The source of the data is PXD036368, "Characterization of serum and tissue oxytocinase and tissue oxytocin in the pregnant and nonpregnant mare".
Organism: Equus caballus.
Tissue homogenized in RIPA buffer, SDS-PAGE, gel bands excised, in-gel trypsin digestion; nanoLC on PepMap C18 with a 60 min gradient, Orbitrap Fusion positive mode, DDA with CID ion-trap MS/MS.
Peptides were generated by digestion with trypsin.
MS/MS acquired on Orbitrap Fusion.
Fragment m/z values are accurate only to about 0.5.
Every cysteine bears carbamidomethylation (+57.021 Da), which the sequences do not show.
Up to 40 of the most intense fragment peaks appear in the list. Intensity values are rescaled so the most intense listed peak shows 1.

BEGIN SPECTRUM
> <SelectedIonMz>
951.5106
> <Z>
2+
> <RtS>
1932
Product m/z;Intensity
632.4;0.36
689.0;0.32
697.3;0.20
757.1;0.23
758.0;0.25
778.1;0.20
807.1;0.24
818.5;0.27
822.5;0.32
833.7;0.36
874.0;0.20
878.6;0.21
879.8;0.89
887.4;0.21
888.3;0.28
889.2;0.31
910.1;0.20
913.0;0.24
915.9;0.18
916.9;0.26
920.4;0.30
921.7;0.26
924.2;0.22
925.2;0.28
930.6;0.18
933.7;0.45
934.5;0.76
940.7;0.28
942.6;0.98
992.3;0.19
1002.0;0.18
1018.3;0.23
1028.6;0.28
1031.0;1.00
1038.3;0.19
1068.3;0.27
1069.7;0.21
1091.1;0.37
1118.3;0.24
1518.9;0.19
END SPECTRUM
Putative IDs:
#1 VHFTAEEKTAIASLWAK, favoured
#2 GLRGRPAGGSEPGPPGRQR, outside chance
The evidence is split between these peptides.
Fragment assignments for the leading candidate: y15^2+ 833.7; b16^2+ 878.6; parent-H2O^2+ 942.6; y14 1518.9